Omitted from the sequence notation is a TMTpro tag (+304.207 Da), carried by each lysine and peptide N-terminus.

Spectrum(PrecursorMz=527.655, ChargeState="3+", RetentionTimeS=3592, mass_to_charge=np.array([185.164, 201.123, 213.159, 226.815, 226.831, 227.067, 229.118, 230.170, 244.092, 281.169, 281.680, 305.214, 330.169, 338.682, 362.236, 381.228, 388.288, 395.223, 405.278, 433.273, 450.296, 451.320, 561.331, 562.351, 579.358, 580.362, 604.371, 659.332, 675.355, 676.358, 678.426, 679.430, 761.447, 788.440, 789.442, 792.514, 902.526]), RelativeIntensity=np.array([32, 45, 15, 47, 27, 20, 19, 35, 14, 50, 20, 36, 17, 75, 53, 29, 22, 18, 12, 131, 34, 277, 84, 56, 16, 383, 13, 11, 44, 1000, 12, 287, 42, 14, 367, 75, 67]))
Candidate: GAQDIIVEK
ID confidence: 50%
Other candidates: GAQDILVEK, 50%
Mass alone cannot separate the I and L versions.
Neutral mass: 1579.943 Da
Marked peaks (top candidate): IV-28 internal = 185.164, DI-28 internal = 201.123, IV internal = 213.159, DI internal = 229.118, QD internal = 244.092, y2-18^2 = 281.680, intact tag = 305.214, b1 = 362.236, a2 = 405.278, b2 = 433.273, y1 = 451.320, b3 = 561.331, y2-18 = 562.351, y2 = 580.362, b4-17 = 659.332, b4 = 676.358, y3 = 679.430, a5 = 761.447, b5 = 789.442, y4 = 792.514, b6 = 902.526

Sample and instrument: Species of origin: Bdellovibrio bacteriovorus HD100. Cell pellets boiled in SDS/DTT, SP3 cleanup, trypsin digestion, TMTpro 18-plex labelling with pooled reference, high-pH reversed-phase prefractionation into 9 pools, nano-LC C18 DDA on Orbitrap with HCD. Conditions of this sample: strain: HD100 and K-12 MG1655; material: cell pellet; genotype: wild type; medium: Ca/HEPES buffer. Protease used: trypsin. The data come from Orbitrap Fusion Lumos.